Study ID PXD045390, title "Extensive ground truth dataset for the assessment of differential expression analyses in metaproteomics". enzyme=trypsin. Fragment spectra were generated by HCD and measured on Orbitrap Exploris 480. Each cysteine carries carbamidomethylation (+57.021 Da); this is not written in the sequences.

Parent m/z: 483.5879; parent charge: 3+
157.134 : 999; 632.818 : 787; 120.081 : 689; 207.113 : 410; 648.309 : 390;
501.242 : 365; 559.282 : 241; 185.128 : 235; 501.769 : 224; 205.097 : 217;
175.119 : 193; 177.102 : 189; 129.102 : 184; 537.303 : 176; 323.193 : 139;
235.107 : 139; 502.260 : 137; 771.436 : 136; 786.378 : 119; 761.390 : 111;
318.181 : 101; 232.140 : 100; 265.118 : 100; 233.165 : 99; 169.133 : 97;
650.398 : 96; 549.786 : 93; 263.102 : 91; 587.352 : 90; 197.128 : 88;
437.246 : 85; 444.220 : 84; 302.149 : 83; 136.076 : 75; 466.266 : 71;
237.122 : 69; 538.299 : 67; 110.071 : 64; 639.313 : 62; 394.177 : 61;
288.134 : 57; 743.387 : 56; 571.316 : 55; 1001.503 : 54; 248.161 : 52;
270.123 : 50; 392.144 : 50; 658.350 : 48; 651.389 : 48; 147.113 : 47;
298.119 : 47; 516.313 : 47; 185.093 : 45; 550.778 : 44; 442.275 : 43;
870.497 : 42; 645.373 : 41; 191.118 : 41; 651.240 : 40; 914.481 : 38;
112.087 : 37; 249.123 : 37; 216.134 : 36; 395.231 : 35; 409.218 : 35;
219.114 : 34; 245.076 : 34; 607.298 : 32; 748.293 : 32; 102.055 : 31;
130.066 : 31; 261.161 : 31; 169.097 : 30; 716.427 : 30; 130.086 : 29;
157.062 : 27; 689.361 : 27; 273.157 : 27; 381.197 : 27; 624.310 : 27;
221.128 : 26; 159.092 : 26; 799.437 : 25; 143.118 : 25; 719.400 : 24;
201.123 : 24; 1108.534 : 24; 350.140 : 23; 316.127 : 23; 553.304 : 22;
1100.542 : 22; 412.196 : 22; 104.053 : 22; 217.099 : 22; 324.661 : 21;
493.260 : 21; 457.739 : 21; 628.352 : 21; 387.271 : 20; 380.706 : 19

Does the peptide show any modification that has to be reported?
No reportable modification.

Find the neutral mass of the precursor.
Neutral mass: 1447.742 Da; formula: (m/z − 1.00728) × 3.

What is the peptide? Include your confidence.
AIFDEIDNSLRR
Assignment confidence: very high
Could also be: none found

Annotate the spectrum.
102.06 is immonium E | 112.09 is immonium R-NH3 | 120.08 is immonium F | 157.13 is a2 | 175.12 is y1 | 185.13 is b2 | 201.12 is internal SL | 233.17 is internal IF-CO | 235.11 is internal FD-CO | 245.08 is internal DE | 261.16 is internal IF | 263.10 is internal FD | 323.19 is y5++ | 380.71 is y6++ | 392.14 is internal FDE | 437.25 is y7++ | 493.26 is y8-NH3++ | 501.77 is y8++ | 559.28 is y9++ | 624.31 is y10-NH3++ | 628.35 is y5-NH3 | 632.82 is y10++ | 645.37 is y5

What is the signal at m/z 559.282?
m/z 559.282, ion y9++, the last 9 residues (DEIDNSLRR), charge 2+.

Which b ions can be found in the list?
b2.

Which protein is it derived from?
Oxidoreductase (RL4302, Q1MB93, Rhizobium johnstonii), residues 106 to 117; the same sequence is also encoded elsewhere (other genes: 16).

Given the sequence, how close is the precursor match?
The computed m/z is 483.5879; the error is therefore 0.0 ppm.